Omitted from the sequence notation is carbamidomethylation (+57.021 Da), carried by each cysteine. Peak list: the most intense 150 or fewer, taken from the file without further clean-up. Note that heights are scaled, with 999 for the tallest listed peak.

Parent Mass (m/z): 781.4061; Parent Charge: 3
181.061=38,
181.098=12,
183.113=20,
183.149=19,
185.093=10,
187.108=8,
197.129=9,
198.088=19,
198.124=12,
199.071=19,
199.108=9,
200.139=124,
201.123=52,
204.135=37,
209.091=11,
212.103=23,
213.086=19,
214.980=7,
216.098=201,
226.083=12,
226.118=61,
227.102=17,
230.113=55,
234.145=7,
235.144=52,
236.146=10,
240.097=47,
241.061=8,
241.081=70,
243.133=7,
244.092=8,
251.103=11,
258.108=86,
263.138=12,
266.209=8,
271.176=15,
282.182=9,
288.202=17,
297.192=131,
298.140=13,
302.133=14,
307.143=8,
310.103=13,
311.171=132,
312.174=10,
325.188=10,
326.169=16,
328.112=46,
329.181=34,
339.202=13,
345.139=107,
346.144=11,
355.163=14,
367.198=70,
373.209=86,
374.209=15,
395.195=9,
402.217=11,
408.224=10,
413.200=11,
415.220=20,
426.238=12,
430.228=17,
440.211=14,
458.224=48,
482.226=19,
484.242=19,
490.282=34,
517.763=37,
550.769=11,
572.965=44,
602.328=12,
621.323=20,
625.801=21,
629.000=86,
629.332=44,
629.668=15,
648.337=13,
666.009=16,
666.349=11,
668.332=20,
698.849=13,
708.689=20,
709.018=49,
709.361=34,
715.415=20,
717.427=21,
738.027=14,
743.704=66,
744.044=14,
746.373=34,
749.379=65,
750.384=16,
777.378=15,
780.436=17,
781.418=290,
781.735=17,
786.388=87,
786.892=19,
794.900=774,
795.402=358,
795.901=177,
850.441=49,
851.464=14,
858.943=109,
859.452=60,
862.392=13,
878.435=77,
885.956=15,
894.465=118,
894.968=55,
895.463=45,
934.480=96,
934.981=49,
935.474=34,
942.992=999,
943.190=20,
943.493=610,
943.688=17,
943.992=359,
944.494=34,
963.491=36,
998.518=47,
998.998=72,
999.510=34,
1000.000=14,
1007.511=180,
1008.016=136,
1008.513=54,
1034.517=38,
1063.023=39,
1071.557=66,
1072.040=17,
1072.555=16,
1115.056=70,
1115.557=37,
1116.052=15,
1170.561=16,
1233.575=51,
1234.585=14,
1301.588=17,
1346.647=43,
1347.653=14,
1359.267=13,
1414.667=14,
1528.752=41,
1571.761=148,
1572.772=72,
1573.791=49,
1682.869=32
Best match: ISQEPAKPQLSEREQMAMLR [99%]
Error: +3.5 ppm | Share of listed intensity explained: 77% | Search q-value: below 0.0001 | Observed mass: 2341.196 Da | Order not fixed by the main ion series: Q9-L10, S11-E12, R13-E14, A17-M18, L19-R20
Ion assignments:
b(2)-H2O+: 183.11
internal SQ-H2O: 198.09
internal PQ-CO: 198.12
internal EP-CO: 199.11
internal AK: 200.14
b(2)+: 201.12
internal EP-H2O: 209.09
internal SQ: 216.10
internal PQ: 226.12
internal EP: 227.10
internal QE-CO: 230.11
internal QE-H2O: 240.10
internal QE: 258.11
y(2)-NH3+: 271.18
y(2)+: 288.20
internal PAK: 297.19
internal EPA: 298.14
b(3)-H2O+: 311.17
b(3)-H2O+ M+1: 312.17
b(3)+: 329.18
internal PQL: 339.20
internal SQE: 345.14
internal SQE M+1: 346.14
internal QEP: 355.16
y(3)-NH3+: 402.22
b(8)++: 426.24
a(4)+: 430.23
b(4)-H2O+: 440.21
b(4)+: 458.22
y(4)+: 490.28
y(8)++: 517.76
y(5)+: 621.32
y(10)++: 625.80
y(19)+++: 743.70
y(19)+++ M+1: 744.04
y(12)++: 746.37
y(6)+: 749.38
y(6)+ M+1: 750.38
y(13)-NH3++: 786.39
y(13)-NH3++ M+1: 786.89
y(13)++: 794.90
y(13)++ M+1: 795.40
y(13)++ M+2: 795.90
y(14)-NH3++: 850.44
b(8)+: 851.46
y(14)++: 858.94
y(14)++ M+1: 859.45
y(15)-NH3++: 885.96
y(15)++: 894.47
y(15)++ M+1: 894.97
y(15)++ M+2: 895.46
y(16)-NH3++: 934.48
y(16)-NH3++ M+1: 934.98
y(16)-NH3++ M+2: 935.47
y(16)++: 942.99
y(16)++ M+1: 943.49
y(16)++ M+2: 943.99
y(16)++ M+3: 944.49
y(17)-H2O++: 998.52
y(17)-NH3++: 999.00
y(17)++: 1007.51
y(17)++ M+1: 1008.02
y(17)++ M+2: 1008.51
y(8)+: 1034.52
y(18)-NH3++: 1063.02
y(18)++: 1071.56
y(19)++: 1115.06
y(19)++ M+1: 1115.56
y(19)++ M+2: 1116.05
y(10)-NH3+: 1233.58
y(10)-NH3+ M+1: 1234.59
y(11)-NH3+: 1346.65
y(11)-NH3+ M+1: 1347.65
y(13)-NH3+: 1571.76
y(13)-NH3+ M+1: 1572.77

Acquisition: The sample was taken from Leishmania mexicana MHOM/GT/2001/U1103. Conditions of this sample: strain: MHOM/GT/2001/U1103 Cas9 T7; material: flagellar skeletons (axonemes) of promastigotes; genotype: parental (Cas9 T7); extract: detergent- and salt-insoluble flagellar skeleton fraction. Peptides were generated by digestion with trypsin. Spectra from Q Exactive, fragmentation method HCD.